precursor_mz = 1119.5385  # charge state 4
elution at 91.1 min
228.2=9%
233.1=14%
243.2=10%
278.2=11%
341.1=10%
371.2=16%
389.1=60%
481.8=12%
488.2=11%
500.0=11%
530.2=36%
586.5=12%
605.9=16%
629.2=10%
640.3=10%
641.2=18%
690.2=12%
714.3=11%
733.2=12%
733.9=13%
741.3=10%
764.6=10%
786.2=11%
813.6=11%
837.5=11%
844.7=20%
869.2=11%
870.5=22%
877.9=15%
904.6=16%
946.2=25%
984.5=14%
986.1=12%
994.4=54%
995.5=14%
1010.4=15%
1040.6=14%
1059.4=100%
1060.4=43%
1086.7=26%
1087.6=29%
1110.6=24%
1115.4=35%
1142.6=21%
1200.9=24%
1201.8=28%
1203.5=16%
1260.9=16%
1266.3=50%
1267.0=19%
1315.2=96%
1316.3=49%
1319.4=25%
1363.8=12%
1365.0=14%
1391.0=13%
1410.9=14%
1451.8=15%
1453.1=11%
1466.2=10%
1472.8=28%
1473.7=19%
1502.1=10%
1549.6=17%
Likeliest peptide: IQEELQELSASMPYQVPTISNKPPSQNPQT[+79.9663]PPGAFETGQR [70%]; IQEELQELSASMPYQVPTISNKPPS[+79.9663]QNPQTPPGAFETGQR [10%]
Same sequence; the site is what is uncertain.
Fragment assignments (top candidate):
- y9++, 481.8
- y10, 1059.4
- y10++, 530.2
- y23++, 1267.0
- y24++, 1315.2
- y25++, 1365.0
- b3, 371.2
- b6, 741.3
- b7, 870.5
- y11-H3PO4, 1142.6
- y21-H3PO4++, 1110.6
- precursor-H2O++++, 1115.4
- y10 iso1, 1060.4

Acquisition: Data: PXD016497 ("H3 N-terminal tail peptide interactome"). The sample under study is from Xenopus laevis. Conditions of this sample: material: egg extract; extract: biotinylated H3.3 N-terminal tail peptide pull-down, streptavidin beads. For digestion, trypsin was used. The peptide ions were fragmented by HCD; the mass spectrometer was Orbitrap Fusion. MS2 resolution: low (0.5 m/z tolerance).